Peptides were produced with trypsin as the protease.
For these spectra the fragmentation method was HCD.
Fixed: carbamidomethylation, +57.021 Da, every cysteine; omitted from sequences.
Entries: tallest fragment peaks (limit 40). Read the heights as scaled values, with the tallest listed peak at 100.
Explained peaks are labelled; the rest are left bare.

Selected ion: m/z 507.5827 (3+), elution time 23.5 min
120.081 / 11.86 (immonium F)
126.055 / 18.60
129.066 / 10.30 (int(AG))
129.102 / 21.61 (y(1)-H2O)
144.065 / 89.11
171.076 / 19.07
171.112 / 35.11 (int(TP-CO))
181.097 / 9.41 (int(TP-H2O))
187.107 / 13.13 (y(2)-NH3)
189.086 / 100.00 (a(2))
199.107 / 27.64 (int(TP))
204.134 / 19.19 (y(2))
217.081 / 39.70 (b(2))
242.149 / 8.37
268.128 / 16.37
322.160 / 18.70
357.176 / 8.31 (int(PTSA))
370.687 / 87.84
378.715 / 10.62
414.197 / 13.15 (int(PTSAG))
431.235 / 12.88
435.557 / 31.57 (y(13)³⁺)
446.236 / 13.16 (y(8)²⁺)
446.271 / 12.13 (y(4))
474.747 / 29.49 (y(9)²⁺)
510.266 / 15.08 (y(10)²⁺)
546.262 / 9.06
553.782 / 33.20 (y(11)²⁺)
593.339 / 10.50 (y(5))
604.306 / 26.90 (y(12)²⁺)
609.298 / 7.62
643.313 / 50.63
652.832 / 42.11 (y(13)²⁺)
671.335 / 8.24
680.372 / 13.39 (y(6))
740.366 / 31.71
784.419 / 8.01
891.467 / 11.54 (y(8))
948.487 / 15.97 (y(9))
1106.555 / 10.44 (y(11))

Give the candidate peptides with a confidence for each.
1. DTPTSAGPNSFNKGK (confident, 99%)